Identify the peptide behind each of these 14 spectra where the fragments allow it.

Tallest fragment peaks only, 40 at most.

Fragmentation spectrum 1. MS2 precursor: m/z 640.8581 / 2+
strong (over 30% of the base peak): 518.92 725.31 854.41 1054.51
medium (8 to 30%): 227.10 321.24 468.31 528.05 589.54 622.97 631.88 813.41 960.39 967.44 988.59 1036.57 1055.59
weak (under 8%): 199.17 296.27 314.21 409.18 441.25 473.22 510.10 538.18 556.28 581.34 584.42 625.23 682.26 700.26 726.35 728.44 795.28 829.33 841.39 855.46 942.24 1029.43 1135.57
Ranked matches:
#1 LLSLESGLFSSK | 99%
Calculated monoisotopic mass: 1279.7024 Da
Matched intensity: 85%
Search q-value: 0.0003
Neutral mass: 1279.702 Da
Peak labels: y3 at 321.24, y4 at 468.31, y5 at 581.34, y7 at 725.31, y8 at 854.41, y9 at 967.44, y10 at 1054.51, y10++ at 528.05, y11++ at 584.42, b2 at 227.10, b3 at 314.21, b5 at 556.28, b7 at 700.26, b8 at 813.41, b9 at 960.39, y10-H2O at 1036.57, y10-H2O++ at 518.92, b3-H2O at 296.27, b4-H2O at 409.18, b5-H2O at 538.18, b6-H2O at 625.23, b7-H2O at 682.26, b8-H2O at 795.28, b10-H2O at 1029.43, a2 at 199.17, precursor-H2O++ at 631.88, y7 M+1 at 726.35, y8 M+1 at 855.46, y10 M+1 at 1055.59

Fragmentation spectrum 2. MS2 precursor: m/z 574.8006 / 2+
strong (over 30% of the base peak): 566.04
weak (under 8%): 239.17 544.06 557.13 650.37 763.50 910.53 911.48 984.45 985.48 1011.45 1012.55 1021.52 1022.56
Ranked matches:
#1 HTFILSSSEK | 90%
Calculated monoisotopic mass: 1147.5873 Da
Matched intensity: 91%
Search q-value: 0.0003
Neutral mass: 1147.587 Da
Peak labels: y6 at 650.37, y7 at 763.50, y8 at 910.53, y9 at 1011.45, b2 at 239.17, b9-H2O at 984.45, precursor-H2O++ at 566.04, y8 M+1 at 911.48, y9 M+1 at 1012.55

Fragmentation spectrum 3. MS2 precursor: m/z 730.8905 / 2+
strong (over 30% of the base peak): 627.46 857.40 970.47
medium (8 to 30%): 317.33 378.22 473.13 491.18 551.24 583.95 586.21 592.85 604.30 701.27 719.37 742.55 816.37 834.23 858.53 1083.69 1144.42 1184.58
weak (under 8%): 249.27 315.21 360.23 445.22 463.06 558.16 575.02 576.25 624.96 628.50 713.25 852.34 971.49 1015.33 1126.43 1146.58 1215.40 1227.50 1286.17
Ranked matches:
#1 YLTLLDDPNVAAR | 99%
Calculated monoisotopic mass: 1459.7671 Da
Matched intensity: 88%
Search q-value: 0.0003
Neutral mass: 1459.766 Da
Peak labels: y3 at 317.33, y6 at 627.46, y7 at 742.55, y8 at 857.40, y9 at 970.47, y10 at 1083.69, y11 at 1184.58, y11++ at 592.85, b3 at 378.22, b4 at 491.18, b5 at 604.30, b6 at 719.37, b7 at 834.23, b10 at 1144.42, b11 at 1215.40, y11-H2O++ at 583.95, b3-H2O at 360.23, b4-H2O at 473.13, b5-H2O at 586.21, b6-H2O at 701.27, b7-H2O at 816.37, b10-H2O at 1126.43, a2 at 249.27, a5 at 576.25, y6 M+1 at 628.50, y8 M+1 at 858.53, y9 M+1 at 971.49

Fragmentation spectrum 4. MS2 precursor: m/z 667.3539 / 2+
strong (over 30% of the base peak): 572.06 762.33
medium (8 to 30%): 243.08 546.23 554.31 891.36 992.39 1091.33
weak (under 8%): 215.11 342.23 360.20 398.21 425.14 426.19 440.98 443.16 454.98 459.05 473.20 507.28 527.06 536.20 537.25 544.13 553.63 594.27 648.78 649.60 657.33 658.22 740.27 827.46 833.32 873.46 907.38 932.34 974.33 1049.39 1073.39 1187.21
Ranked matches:
#1 IEVTEPASFNVK | 99%
Calculated monoisotopic mass: 1332.6925 Da
Matched intensity: 85%
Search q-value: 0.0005
Organism: Oryza sativa
Neutral mass: 1332.693 Da
Peak labels: y4 at 507.28, y5 at 594.27, y7 at 762.33, y8 at 891.36, y9 at 992.39, y10 at 1091.33, y10++ at 546.23, b2 at 243.08, b4 at 443.16, b5 at 572.06, b7 at 740.27, y10-H2O++ at 537.25, b4-H2O at 425.14, b5-H2O at 554.31, a2 at 215.11, a5 at 544.13, precursor-H2O++ at 658.22

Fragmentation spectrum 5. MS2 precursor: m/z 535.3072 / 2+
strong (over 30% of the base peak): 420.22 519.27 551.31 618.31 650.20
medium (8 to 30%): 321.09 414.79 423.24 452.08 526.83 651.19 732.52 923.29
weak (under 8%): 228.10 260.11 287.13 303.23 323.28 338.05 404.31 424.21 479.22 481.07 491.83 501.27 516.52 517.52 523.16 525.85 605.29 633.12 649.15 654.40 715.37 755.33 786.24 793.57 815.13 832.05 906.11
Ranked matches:
#1 [-17.0265]-QILNVVC[+57.0215]LK | 99%
Calculated monoisotopic mass: 1068.6002 Da
Matched intensity: 79%
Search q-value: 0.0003
Neutral mass: 1068.600 Da
Peak labels: y2 at 260.11, y3 at 420.22, y4 at 519.27, y5 at 618.31, y6 at 732.52, y7++ at 423.24, b3 at 338.05, b4 at 452.08, b5 at 551.31, b6 at 650.20, b8 at 923.29, y4-H2O at 501.27, y6-NH3 at 715.37, b3-NH3 at 321.09, b6 M+1 at 651.19

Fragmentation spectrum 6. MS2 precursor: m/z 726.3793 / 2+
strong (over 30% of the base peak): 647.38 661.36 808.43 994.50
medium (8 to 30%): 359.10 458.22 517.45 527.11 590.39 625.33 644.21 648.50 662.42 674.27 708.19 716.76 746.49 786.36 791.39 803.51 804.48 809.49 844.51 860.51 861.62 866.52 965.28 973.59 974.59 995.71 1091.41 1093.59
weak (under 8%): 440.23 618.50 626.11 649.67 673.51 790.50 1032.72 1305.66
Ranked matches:
#1 VSGDVWFGSGVTLK | 99%
Calculated monoisotopic mass: 1450.7456 Da
Matched intensity: 53%
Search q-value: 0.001
Organism: Oryza sativa
Neutral mass: 1450.744 Da
Peak labels: y5 at 517.45, y7 at 661.36, y8 at 808.43, y9 at 994.50, y10 at 1093.59, b4 at 359.10, b5 at 458.22, b6 at 644.21, b7 at 791.39, b11 at 1091.41, b13 at 1305.66, y8-H2O at 790.50, b5-H2O at 440.23, y7 M+1 at 662.42, y8 M+1 at 809.49

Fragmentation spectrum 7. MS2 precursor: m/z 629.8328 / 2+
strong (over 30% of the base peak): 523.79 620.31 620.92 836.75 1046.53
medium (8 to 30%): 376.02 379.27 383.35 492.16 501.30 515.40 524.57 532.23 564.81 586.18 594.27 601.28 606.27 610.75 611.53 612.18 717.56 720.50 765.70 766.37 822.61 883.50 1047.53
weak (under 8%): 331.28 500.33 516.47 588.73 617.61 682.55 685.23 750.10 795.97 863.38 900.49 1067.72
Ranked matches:
#1 LVYYNNLGFR | 99%
Calculated monoisotopic mass: 1257.6506 Da
Matched intensity: 39%
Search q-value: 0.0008
Organism: Oryza sativa
Neutral mass: 1257.651 Da
Peak labels: y3 at 379.27, y4 at 492.16, y5 at 606.27, y6 at 720.50, y7 at 883.50, y8 at 1046.53, y8++ at 523.79, b3 at 376.02, b7-NH3 at 863.38, b9-NH3 at 1067.72, precursor-H2O++ at 620.92, y8 M+1 at 1047.53

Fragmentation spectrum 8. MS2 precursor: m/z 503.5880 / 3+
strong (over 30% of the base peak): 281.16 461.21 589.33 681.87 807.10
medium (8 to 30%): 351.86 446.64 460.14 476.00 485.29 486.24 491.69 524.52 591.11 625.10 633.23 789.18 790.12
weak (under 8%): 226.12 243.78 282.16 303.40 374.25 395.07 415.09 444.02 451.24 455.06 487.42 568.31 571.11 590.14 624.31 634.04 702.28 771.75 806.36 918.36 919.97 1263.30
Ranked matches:
#1 NESIFSEIQSQVK | 99%
Calculated monoisotopic mass: 1507.7518 Da
Matched intensity: 70%
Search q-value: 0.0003
Organism: Oryza sativa
Neutral mass: 1507.742 Da
Peak labels: y3 at 374.25, y4 at 461.21, y5 at 589.33, y6 at 702.28, y6++ at 351.86, y8 at 918.36, y8++ at 460.14, y11++ at 633.23, b4 at 444.02, b5 at 591.11, b7 at 807.10, b10++ at 568.31, b11 at 1263.30, b12++ at 681.87, y5-H2O at 571.11, b7-H2O at 789.18, b7-H2O++ at 395.07, b9++ or y9-H2O++ at 524.52, y5 M+1 at 590.14, b7-H2O M+1 at 790.12

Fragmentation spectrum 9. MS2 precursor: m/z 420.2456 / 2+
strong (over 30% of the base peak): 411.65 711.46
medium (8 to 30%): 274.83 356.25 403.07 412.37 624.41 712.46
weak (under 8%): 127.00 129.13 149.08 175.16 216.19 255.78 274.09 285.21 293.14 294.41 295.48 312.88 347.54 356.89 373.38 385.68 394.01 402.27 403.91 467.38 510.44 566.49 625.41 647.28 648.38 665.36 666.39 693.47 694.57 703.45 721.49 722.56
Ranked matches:
#1 KSNHVVR | 99%
Calculated monoisotopic mass: 838.4773 Da
Matched intensity: 70%
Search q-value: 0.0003
Neutral mass: 838.477 Da
Peak labels: y1 at 175.16, y2 at 274.09, y3 at 373.38, y4 at 510.44, y5 at 624.41, y5++ at 312.88, y6 at 711.46, b6 at 665.36, y6-H2O at 693.47, b5-H2O++ at 274.83, y3-NH3 or y6++ at 356.25, precursor-H2O++ at 411.65, y5 M+1 at 625.41, b6 M+1 at 666.39, y6 M+1 at 712.46

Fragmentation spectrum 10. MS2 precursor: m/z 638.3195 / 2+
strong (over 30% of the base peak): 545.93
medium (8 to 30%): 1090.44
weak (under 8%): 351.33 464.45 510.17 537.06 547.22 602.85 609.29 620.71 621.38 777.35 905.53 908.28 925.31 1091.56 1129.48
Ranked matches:
#1 ANPDNNSVIGFK | 90%
Calculated monoisotopic mass: 1274.6255 Da
Matched intensity: 90%
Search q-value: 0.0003
Organism: Oryza sativa
Neutral mass: 1274.624 Da
Peak labels: y3 at 351.33, y4 at 464.45, y10 at 1090.44, y10++ at 545.93, b9 at 925.31, b11 at 1129.48, b9-NH3 at 908.28, y10 M+1 at 1091.56

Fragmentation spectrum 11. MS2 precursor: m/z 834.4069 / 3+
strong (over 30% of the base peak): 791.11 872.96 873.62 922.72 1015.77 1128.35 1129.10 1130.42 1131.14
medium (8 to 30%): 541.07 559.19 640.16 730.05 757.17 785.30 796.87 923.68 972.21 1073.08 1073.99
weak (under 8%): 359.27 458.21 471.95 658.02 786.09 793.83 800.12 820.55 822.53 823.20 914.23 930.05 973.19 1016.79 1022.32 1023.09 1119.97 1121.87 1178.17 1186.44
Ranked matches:
#1 [+42.0106]-AQDDSVVSAQWLHEHLGQPDVK | 99%
Calculated monoisotopic mass: 2500.1983 Da
Matched intensity: 66%
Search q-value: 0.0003
Neutral mass: 2500.199 Da
Peak labels: y4 at 458.21, y12++ at 730.05, y13++ at 793.83, y15++ at 872.96, y16++ at 922.72, y17++ at 972.21, y18++ at 1015.77, y19++ at 1073.08, y20++ at 1130.42, y21+++ at 796.87, b4 at 471.95, b5 at 559.19, b6 at 658.02, b7 at 757.17, b15++ at 873.62, b16++ at 930.05, b20++ at 1128.35, b21++ at 1178.17, b5-H2O at 541.07, b6-H2O at 640.16, y13-NH3++ or y13-H2O++ at 785.30

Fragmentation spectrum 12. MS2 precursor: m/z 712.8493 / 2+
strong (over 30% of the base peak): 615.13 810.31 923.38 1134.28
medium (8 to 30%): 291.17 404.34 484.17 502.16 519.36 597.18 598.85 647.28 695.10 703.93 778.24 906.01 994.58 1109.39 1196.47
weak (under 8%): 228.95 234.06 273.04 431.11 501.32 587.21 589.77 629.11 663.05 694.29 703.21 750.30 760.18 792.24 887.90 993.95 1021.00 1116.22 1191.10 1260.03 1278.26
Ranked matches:
#1 DLSDAIYQDIGSK | 99%
Calculated monoisotopic mass: 1423.6831 Da
Matched intensity: 90%
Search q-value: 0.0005
Neutral mass: 1423.684 Da
Peak labels: y2 at 234.06, y3 at 291.17, y4 at 404.34, y5 at 519.36, y6 at 647.28, y7 at 810.31, y8 at 923.38, y9 at 994.58, y10 at 1109.39, y11 at 1196.47, y11++ at 598.85, b2 at 228.95, b4 at 431.11, b5 at 502.16, b6 at 615.13, b7 at 778.24, b10 at 1134.28, b12 at 1278.26, y3-H2O at 273.04, y5-H2O at 501.32, y6-H2O at 629.11, y7-H2O at 792.24, y11-H2O++ at 589.77, b5-H2O at 484.17, b6-H2O at 597.18, b7-H2O at 760.18, b10-H2O at 1116.22, a6 at 587.21, a7 at 750.30, precursor-H2O++ at 703.93

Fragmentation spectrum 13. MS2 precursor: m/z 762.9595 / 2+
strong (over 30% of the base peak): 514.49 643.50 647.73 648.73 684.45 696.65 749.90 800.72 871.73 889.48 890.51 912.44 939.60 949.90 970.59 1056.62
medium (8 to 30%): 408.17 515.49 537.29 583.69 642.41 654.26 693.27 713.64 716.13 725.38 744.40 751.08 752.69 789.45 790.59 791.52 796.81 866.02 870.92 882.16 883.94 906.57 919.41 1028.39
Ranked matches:
#1 LVQTLVAPSILSQR | 60%
Neutral mass: 1523.904 Da
Peak labels: y7 at 800.72, y8 at 871.73, y9 at 970.59, b6 at 654.26, b7 at 725.38, b5-H2O at 537.29

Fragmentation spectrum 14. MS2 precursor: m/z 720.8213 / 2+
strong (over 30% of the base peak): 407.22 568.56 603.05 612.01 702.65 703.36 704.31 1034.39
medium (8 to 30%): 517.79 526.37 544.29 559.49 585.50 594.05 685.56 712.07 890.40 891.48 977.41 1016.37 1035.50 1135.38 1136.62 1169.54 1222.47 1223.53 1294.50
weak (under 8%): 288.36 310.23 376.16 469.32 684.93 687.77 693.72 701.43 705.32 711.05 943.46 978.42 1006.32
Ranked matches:
#1 AFSTGSWC[+57.0215]HPYK | 99%
Calculated monoisotopic mass: 1439.6292 Da
Matched intensity: 67%
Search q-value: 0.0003
Neutral mass: 1439.628 Da
Peak labels: y2 at 310.23, y4 at 544.29, y5 at 704.31, y6 at 890.40, y7 at 977.41, y8 at 1034.39, y9 at 1135.38, y9++ at 568.56, y10 at 1222.47, y10++ at 612.01, y11++ at 685.56, b11 at 1294.50, b9-H2O at 1016.37, a9 at 1006.32, y3 or b4 at 407.22, y8++ or b9++ at 517.79, precursor-H2O++ at 712.07, y5 M+1 at 705.32, y6 M+1 at 891.48, y7 M+1 at 978.42, y8 M+1 at 1035.50, y10 M+1 at 1223.53

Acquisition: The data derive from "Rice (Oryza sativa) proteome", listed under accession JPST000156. Source species: Oryza sativa. Peptides were generated by digestion with trypsin. These spectra were measured on LTQ Orbitrap. MS2 resolution: low (0.5 m/z tolerance).